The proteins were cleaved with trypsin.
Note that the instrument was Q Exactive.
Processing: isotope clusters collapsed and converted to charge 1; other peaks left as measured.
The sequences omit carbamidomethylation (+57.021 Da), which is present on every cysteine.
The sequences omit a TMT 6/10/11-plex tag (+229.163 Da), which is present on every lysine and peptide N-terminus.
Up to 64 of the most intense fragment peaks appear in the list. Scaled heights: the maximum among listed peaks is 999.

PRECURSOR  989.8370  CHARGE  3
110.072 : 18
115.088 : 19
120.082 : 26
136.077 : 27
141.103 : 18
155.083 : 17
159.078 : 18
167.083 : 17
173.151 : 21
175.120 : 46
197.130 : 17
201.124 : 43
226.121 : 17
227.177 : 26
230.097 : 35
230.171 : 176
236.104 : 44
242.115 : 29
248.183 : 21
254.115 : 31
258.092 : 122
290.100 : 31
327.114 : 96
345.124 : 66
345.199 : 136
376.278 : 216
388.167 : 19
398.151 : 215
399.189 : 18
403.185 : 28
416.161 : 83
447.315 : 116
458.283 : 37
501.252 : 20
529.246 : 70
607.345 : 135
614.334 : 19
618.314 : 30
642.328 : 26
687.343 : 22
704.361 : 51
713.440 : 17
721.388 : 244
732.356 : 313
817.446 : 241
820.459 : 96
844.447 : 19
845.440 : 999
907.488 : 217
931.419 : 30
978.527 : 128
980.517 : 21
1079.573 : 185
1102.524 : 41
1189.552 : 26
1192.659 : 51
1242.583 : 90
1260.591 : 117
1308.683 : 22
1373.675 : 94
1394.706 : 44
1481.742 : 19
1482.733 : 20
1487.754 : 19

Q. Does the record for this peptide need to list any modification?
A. Yes, the peptide bears deamidation on N1.

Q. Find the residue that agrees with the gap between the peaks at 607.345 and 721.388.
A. Difference 114.043, in line with asparagine (N) (residue mass 114.043).

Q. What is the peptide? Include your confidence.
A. N(+0.98)LCNIPCSALLSSDITASVNCAK
Confidence: 99%

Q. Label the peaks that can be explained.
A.
376.278	y1
447.315	y2
607.345	y3
721.388	y4
820.459	y5
907.488	y6
978.527	y7
1079.573	y8
1192.659	y9
1394.706	y11
1481.742	y12
345.199	b1
458.283	b2
618.314	b3
732.356	b4
845.440	b5
1102.524	b7
1189.552	b8
1260.591	b9
1373.675	b10
704.361	y4-NH3
1242.583	b9-H2O
817.446	a5
159.078	internal-SA
201.124	internal-LS
227.177	internal-LL
230.097	internal-PC-CO
258.092	internal-PC
290.100	internal-SSD
327.114	internal-PCS-H2O
345.124	internal-PCS
388.167	internal-LCN
403.185	internal-LSSD
416.161	internal-PCSA
501.252	internal-LCNI
529.246	internal-PCSAL
642.328	internal-PCSALL
230.171	tag ion
1482.733	y12 M+1

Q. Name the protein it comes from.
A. Lysozyme C (LYZ, P00698, Gallus gallus), residues 92 to 114.

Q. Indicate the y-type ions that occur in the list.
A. y1, y2, y3, y4, y5, y6, y7, y8, y9, y11 and y12.